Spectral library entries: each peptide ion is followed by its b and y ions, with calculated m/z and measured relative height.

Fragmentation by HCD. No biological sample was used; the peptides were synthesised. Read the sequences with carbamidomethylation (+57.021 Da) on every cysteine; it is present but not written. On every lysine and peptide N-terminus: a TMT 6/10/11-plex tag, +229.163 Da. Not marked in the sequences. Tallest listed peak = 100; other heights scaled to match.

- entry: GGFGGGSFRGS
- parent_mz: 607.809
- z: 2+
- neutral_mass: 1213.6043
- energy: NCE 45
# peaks
- 106.050,19 [y1]
- 163.071,16 [y2]
- 287.192,51 [b1]
- 319.172,20 [y3]
- 334.162,4 [y7^2]
- 344.213,63 [b2]
- 436.206,2 [y9^2]
- 466.241,14 [y4]
- 491.282,55 [b3]
- 526.777,13 [b9^2]
- 548.303,47 [b4]
- 553.273,7 [y5]
- 555.288,5 [b10^2]
- 605.324,52 [b5]
- 610.294,6 [y6]
- 662.346,100 [b6]
- 667.316,11 [y7]
- 724.337,25 [y8]
- 749.378,83 [b7]
- 871.406,6 [y9]
- 896.446,12 [b8]
- 928.427,8 [y10]

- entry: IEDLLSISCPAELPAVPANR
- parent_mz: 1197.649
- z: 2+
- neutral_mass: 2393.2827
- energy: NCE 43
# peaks
- 175.119,14 [y1]
- 289.162,3 [y2]
- 343.254,20 [b1]
- 360.199,1 [y3]
- 457.252,31 [y4]
- 472.297,16 [b2]
- 556.320,5 [y5]
- 587.324,100 [b3]
- 627.357,2 [y6]
- 700.408,27 [b4]
- 724.410,16 [y7]
- 813.492,18 [b5]
- 837.494,12 [y8]
- 900.524,14 [b6]
- 966.537,1 [y9]
- 1013.608,2 [b7]
- 1100.640,4 [b8]
- 1134.627,7 [y11]
- 1260.671,2 [b9]
- 1294.657,2 [y12]
- 1381.689,4 [y13]
- 1494.773,2 [y14]
- 1581.805,3 [y15]
- 1694.889,1 [y16]
- 1807.974,1 [y17]

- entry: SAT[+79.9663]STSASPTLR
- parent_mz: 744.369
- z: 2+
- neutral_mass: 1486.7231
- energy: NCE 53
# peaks
- 175.119,100 [y1]
- 288.203,14 [y2]
- 317.202,56 [b1]
- 388.239,26 [b2]
- 389.251,3 [y3]
- 486.303,13 [y4]
- 573.336,5 [y5]
- 644.373,2 [y6]
- 731.405,3 [y7]
- 919.484,3 [y9]

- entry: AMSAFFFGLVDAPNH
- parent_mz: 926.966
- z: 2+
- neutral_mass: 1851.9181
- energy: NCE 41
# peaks
- 156.077,100 [y1]
- 270.120,21 [y2]
- 301.207,31 [b1]
- 367.172,32 [y3]
- 432.248,20 [b2]
- 438.210,9 [y4]
- 519.280,32 [b3]
- 590.317,46 [b4]
- 737.385,62 [b5]
- 884.454,50 [b6]
- 1031.522,13 [b7]
- 1088.544,32 [b8]
- 1201.628,8 [b9]
- 1300.696,4 [b10]
- 1415.723,7 [b11]

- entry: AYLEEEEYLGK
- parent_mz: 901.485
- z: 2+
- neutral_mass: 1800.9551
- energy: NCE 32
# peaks
- 301.207,80 [b1]
- 376.276,36 [y1]
- 433.297,100 [y2]
- 464.271,76 [b2]
- 546.381,51 [y3]
- 577.355,54 [b3]
- 706.397,60 [b4]
- 709.445,56 [y4]
- 835.440,44 [b5]
- 838.487,38 [y5]
- 964.482,41 [b6]
- 967.530,36 [y6]
- 1093.525,62 [b7]
- 1096.572,39 [y7]
- 1225.615,40 [y8]
- 1256.588,46 [b8]
- 1338.699,32 [y9]
- 1369.672,33 [b9]
- 1426.694,11 [b10]
- 1501.762,33 [y10]

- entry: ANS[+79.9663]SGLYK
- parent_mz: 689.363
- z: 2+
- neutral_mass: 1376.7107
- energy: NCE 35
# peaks
- 301.207,82 [b1]
- 376.276,100 [y1]
- 415.250,65 [b2]
- 539.339,62 [y2]
- 652.423,18 [y3]
- 709.445,33 [y4]
- 796.477,69 [y5]
- 839.386,6 [b6]
- 1002.450,7 [b7]